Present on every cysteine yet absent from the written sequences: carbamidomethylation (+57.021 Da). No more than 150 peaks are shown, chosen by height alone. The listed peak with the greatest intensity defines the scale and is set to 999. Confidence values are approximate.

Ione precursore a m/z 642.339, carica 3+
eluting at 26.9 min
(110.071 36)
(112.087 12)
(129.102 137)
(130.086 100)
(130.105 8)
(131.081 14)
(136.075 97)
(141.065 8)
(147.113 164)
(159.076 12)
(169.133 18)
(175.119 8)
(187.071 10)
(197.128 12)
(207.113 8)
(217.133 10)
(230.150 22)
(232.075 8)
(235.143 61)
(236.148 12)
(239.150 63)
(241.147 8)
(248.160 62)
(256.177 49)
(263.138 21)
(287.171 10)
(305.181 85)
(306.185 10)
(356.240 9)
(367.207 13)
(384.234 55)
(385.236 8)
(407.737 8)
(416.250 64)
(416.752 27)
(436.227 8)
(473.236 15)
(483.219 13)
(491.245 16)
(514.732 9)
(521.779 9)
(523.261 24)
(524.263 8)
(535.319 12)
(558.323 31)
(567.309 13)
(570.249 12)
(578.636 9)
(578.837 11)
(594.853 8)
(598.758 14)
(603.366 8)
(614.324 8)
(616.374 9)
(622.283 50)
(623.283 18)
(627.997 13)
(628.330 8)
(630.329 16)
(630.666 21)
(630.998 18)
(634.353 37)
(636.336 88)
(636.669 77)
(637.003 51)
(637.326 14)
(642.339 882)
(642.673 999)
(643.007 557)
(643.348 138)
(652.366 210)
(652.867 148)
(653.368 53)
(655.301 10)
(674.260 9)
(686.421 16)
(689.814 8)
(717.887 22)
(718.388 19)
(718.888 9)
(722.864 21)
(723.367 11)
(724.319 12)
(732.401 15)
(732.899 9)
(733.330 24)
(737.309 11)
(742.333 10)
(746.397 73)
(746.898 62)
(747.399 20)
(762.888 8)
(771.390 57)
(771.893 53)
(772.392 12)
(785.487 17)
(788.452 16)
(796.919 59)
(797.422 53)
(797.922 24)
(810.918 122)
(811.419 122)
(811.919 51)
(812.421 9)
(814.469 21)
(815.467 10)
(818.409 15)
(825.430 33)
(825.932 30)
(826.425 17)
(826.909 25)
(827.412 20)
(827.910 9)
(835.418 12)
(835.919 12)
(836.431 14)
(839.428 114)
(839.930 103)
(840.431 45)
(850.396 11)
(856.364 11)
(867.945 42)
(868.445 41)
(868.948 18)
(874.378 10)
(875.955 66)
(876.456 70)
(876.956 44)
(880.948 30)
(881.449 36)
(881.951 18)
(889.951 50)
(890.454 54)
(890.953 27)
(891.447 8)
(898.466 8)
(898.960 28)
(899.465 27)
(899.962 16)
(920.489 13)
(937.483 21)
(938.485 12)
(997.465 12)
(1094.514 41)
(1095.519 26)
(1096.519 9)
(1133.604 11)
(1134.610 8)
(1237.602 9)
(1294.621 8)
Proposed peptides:
  VRQPPPRPFLDMGEGTK, probability 99%
Modified residues: none
Chemical formula: C85H137N25O24S
Matched intensity: 77%
Bond coverage: 13 of 16
From protein: B-cell antigen receptor complex-associated protein alpha chain (CD79A, P11912)
Protein's organism: Homo sapiens
Neutral mass: 1923.995 Da
Order not fixed by the main ion series: V1-R2, P5-R7
Fragment annotation:
  642.673 p+++ M+1
  642.339 p+++
  643.007 p+++ M+2
  652.366 b11++
  147.113 y1
  652.867 b11++ M+1
  129.102 y1-H2O
  811.419 b14++ M+1
  810.918 b14++
  839.428 b15++
  839.930 b15++ M+1
  130.086 y1-NH3
  636.336 p-H2O+++
  305.181 y3
  636.669 p-H2O+++ M+1
  746.397 b13++
  416.250 b7++
  239.150 b2-NH3
  248.160 y2
  746.898 b13++ M+1
  771.390 y14++
  384.234 b3
  890.454 b16++ M+1
  771.893 y14++ M+1
  653.368 b11++ M+2
  811.919 b14++ M+2
  637.003 p-H2O+++ M+2
  622.283 y6
  889.951 b16++
  256.177 b2
  840.431 b15++ M+2
  1094.514 y10
  881.449 b16-H2O++ M+1
  880.948 b16-H2O++
  416.752 b7++ M+1
  890.953 b16++ M+2
  1095.519 y10 M+1
  826.909 y15-NH3++
  717.887 b12++
  230.150 y2-H2O
  814.469 b7-NH3
  722.864 y13++
  747.399 b13++ M+2
  827.412 y15-NH3++ M+1
  718.388 b12++ M+1
  881.951 b16-H2O++ M+2
  623.283 y6 M+1
  491.245 y5
  473.236 y5-H2O
  131.081 int GT-CO
  367.207 b3-NH3
  159.076 int GT
  772.392 y14++ M+2
  835.418 y15++
  112.087 imm R-NH3
  835.919 y15++ M+1
  997.465 y9
  850.396 y8
  723.367 y13++ M+1
  737.309 y7
  306.185 y3 M+1
  187.071 int GE
  815.467 b7-NH3 M+1
  287.171 y3-H2O
  812.421 b14++ M+3
  718.888 b12++ M+2
  1096.519 y10 M+2
  356.240 a3
  827.910 y15-NH3++ M+2
  407.737 b7-NH3++
  130.105 y1-H2O M+1
  594.853 b10++
  241.147 b4++
  891.447 b16++ M+3
  141.065 int GT-H2O
  385.236 b3 M+1

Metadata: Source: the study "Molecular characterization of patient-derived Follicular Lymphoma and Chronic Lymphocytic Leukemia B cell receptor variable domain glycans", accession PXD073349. The sample was sourced from Homo sapiens. Sample details: material: B cell receptor immunoglobulin (gel band); isotype: IgG. Digestion of the proteins employed trypsin. MS/MS acquired on Orbitrap Exploris 480.